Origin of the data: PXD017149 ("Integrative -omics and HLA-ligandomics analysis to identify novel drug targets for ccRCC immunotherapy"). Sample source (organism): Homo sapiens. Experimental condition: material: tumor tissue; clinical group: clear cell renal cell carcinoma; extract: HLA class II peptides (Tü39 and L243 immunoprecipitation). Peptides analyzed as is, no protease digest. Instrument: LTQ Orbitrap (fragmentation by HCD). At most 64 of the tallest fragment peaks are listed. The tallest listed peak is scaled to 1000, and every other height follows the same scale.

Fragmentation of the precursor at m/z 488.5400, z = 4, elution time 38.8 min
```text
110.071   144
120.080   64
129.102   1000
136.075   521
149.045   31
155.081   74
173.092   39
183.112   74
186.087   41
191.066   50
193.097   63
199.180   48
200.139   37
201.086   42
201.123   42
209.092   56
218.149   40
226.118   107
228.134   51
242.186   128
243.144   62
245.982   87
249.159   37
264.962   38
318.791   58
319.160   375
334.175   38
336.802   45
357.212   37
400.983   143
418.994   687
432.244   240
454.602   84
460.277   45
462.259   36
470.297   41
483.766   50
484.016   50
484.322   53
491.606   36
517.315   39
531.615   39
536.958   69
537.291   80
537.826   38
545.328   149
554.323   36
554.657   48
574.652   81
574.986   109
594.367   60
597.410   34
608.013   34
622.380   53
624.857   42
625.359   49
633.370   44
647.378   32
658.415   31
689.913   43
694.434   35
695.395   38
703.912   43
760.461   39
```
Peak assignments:
191.066,y2 +DG
319.160,y3 +K
432.244,y4 +I
545.328,y5 +L
228.134,b2 +IN
484.322,b4 +KK
597.410,b5 +I
622.380,b11(2+)
703.912,b12(2+) +Y
695.395,b12-17(2+)
200.139,a2
334.175,internal-GYL
357.212,internal-IKD
470.297,internal-LIKD
136.075,immonium Y
Suggested sequence: INKKIYKIGQGYLIKDG (almost certain)
PTMs: none
Calculated monoisotopic mass: 1950.1302 Da
Precursor mass error: +0.3 ppm
Protein match: Large ribosomal subunit protein uL3 (RPL3, P39023)
Measured neutral mass: 1950.131 Da
Stretches of unproven order: I1-N2, Y6-G11, D16-G17